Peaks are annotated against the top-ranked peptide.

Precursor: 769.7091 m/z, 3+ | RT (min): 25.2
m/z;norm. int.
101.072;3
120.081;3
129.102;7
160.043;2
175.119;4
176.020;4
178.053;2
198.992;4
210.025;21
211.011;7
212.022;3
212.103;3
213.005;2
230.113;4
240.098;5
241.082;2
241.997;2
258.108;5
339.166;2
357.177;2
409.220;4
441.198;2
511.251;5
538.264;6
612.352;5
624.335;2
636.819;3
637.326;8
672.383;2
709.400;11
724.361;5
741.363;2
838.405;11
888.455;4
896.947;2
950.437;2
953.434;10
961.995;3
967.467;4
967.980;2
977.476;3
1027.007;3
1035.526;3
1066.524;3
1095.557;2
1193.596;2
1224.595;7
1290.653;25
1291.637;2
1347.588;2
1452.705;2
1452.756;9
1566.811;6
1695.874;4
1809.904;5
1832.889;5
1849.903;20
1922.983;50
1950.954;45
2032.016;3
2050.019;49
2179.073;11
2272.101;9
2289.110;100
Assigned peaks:
| m/z | ion |
|---|---|
| 101.072 | a1 |
| 120.081 | immonium F |
| 175.119 | y1 |
| 230.113 | a2 |
| 240.098 | b2-H2O |
| 241.082 | b2-NH3 |
| 258.108 | b2 |
| 339.166 | b3-H2O |
| 357.177 | b3 |
| 409.220 | y3 |
| 441.198 | b4-NH3 |
| 538.264 | y4 |
| 637.326 | y5 |
| 724.361 | y6 |
| 838.405 | y7 |
| 896.947 | y16++ |
| 953.434 | y8 |
| 967.467 | y18-NH3++ |
| 1066.524 | y9 |
| 1224.595 | b12-NH3 |
| 1452.705 | y13 |
| 1832.889 | y17-NH3 |
| 1849.903 | y17 |
| 1950.954 | y18 |
| 2032.016 | y19-H2O |
| 2050.019 | y19 |
| 2179.073 | y20 |
Best hit: QEVTGSRPISGELDNSVESFR
Chance of being right: 99%
Chemical formula: C96H155N29O37
Calculated mass: 2306.1139 Da
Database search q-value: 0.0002
Protein's organism: Acanthamoeba castellanii
Neutral mass: 2306.105 Da
Order not fixed by the main ion series: S6-P8, I9-E12, S19-F20

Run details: The origin of the sample is Acanthamoeba castellanii str. Neff. Recorded for this sample: strain: Neff; material: purified mature cyst walls. Protein cleavage by trypsin.